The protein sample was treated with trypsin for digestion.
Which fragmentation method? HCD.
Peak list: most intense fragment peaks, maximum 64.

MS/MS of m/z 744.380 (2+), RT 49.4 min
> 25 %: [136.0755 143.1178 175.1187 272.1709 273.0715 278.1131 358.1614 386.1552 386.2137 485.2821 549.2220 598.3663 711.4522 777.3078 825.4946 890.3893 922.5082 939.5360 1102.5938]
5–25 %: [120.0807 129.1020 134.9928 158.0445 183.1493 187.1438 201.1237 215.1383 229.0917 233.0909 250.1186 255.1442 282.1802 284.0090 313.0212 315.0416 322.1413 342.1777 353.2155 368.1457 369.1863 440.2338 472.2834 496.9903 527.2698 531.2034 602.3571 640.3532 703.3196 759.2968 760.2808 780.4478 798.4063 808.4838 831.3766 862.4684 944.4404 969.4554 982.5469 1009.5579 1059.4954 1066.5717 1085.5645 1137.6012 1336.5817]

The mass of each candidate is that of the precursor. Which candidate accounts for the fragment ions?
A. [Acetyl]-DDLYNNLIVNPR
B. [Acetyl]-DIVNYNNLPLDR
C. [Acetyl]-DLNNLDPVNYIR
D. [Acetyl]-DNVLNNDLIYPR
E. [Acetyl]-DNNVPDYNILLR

A = [Acetyl]-DDLYNNLIVNPR. b and y ions that find a matching peak: 15 for A, 2 for B, 2 for C, 3 for D and 2 for E.

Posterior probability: 99%
Ion assignments:
386.1552 b3
272.1709 y2
598.3663 y5
939.5360 y8
485.2821 y4
386.2137 y3
1102.5938 y9
358.1614 a3
136.0755 Imm-Y
273.0715 b2
825.4946 y7
890.3893 b7
711.4522 y6
777.3078 b6
175.1187 y1
549.2220 b4
278.1131 int(YN)
922.5082 y8-NH3
255.1442 y2-NH3
1085.5645 y9-NH3
369.1863 y3-NH3
250.1186 int(YN-CO)
760.2808 b6-NH3
158.0445 b1
229.0917 int(NN)
342.1777 int(NNL)
368.1457 b3-H2O
531.2034 b4-H2O
759.2968 b6-H2O